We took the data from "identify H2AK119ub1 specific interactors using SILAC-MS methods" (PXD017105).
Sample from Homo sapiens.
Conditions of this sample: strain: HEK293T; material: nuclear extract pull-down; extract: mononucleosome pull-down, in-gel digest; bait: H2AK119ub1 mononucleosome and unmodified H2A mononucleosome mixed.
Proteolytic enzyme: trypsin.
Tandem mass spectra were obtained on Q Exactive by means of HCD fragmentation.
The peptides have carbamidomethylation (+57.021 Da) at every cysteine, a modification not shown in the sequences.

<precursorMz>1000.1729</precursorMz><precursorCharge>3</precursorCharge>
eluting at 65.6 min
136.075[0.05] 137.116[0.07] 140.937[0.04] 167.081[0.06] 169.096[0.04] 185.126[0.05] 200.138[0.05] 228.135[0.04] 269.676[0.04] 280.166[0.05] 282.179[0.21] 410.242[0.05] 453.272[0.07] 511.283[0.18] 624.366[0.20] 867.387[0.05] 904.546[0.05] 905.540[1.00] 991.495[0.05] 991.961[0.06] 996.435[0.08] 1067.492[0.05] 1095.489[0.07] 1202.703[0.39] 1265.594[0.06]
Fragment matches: {"185.126": "y1", "282.179": "y2", "410.242": "y3", "511.283": "y4", "624.366": "y5", "905.540": "y8", "453.272": "y8++", "1202.703": "y11", "867.387": "b7", "996.435": "b8", "1095.489": "b9", "1265.594": "b11", "169.096": "int. PA", "228.135": "int. GLG"}
Best match: K[Label:13C(6)15N(2)]TQEQDEEVGLGTEEDPSLPALLTQPR[Label:13C(6)15N(4)]
Assignment confidence: good
Formula: C114[13C]12H206N28[15N]6O49; Calculated mass: 2997.4898 Da; Precursor mass error: +2.4 ppm; Intensity explained: 82%; Bond coverage: 11 of 26; Observed mass: 2997.497 Da